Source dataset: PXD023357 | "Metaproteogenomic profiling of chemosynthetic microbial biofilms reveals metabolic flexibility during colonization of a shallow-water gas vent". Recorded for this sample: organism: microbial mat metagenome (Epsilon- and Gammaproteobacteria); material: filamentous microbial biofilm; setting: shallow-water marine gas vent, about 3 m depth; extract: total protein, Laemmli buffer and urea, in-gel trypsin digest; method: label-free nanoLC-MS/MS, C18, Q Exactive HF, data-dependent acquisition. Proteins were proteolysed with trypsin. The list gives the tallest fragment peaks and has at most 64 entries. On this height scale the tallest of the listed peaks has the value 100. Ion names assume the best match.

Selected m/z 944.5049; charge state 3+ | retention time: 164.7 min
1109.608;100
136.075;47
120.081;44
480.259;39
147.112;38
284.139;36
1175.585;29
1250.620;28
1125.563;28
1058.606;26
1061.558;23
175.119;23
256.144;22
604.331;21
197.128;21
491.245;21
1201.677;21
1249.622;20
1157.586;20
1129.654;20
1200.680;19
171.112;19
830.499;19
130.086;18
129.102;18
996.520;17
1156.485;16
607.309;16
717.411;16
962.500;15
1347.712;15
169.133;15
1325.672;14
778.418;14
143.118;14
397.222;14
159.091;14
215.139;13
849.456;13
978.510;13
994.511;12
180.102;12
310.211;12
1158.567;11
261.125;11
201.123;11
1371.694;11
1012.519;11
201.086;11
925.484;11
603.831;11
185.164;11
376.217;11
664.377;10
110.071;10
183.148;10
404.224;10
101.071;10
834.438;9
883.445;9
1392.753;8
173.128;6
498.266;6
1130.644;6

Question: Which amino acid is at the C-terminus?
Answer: Lysine, symbol K.

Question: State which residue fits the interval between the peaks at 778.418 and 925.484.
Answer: The residue mass of phenylalanine (F) is 147.068, which matches the gap of 147.066.

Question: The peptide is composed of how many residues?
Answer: 26 residues.

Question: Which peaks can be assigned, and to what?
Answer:
147.112 y1
376.217 y3
491.245 y4
604.331 y5
717.411 y6
830.499 y7
1058.606 y9
1129.654 y10
1200.680 y11
1347.712 y12
171.112 b2
778.418 b8
925.484 b9
1012.519 b10
1175.585 b11
1371.694 b13
129.102 y1-H2O
130.086 y1-NH3
180.102 y3-NH3++
994.511 b10-H2O
143.118 a2
169.133 internal PV-CO
197.128 internal PV
215.139 internal IT
261.125 internal LM[+15.9949]
310.211 internal PVL
101.071 imm. Q
110.071 imm. H
120.081 imm. F
136.075 imm. Y
1201.677 y11 iso1

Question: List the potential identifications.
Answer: GITANHALFSYPVLM[+15.9949]AADILLLDTQK
ID confidence: very strong, 98%